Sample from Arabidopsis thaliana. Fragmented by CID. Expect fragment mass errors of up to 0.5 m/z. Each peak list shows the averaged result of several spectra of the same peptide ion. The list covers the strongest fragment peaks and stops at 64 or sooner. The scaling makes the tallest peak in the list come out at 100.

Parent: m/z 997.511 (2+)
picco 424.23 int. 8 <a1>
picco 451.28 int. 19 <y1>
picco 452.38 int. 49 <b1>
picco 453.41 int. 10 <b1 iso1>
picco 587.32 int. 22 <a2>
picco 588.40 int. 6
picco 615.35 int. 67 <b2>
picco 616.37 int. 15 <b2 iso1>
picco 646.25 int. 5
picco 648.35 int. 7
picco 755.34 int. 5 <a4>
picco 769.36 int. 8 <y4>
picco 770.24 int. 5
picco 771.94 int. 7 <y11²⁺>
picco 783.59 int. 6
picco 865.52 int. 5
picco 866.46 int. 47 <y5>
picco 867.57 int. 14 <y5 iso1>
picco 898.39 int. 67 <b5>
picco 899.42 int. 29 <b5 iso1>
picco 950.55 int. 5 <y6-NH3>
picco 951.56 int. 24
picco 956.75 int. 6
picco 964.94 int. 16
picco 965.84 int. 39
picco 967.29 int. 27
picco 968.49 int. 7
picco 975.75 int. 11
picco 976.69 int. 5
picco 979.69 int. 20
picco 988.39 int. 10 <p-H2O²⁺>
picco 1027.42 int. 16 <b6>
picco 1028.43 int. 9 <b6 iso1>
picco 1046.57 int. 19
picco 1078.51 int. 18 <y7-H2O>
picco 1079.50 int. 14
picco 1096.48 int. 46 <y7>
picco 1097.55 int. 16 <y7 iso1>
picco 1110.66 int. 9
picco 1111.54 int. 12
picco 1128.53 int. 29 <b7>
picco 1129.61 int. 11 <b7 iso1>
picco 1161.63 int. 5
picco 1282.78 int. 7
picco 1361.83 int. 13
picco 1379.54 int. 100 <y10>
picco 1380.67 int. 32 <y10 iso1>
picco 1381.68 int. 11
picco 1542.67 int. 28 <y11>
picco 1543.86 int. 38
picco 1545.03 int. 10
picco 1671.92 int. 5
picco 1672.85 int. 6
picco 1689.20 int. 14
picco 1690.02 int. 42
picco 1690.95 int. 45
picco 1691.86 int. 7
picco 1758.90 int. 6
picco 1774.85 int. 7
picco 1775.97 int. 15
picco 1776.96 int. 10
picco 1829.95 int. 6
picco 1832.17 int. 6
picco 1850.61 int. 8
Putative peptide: [iTRAQ8plex]-FYPADETPGC[Carbamidomethyl]TK[iTRAQ8plex]
Chance of being right: 99%
Intensity explained: 58%
Protein match: Peroxiredoxin Q, chloroplastic (PRXQ, Q9LU86)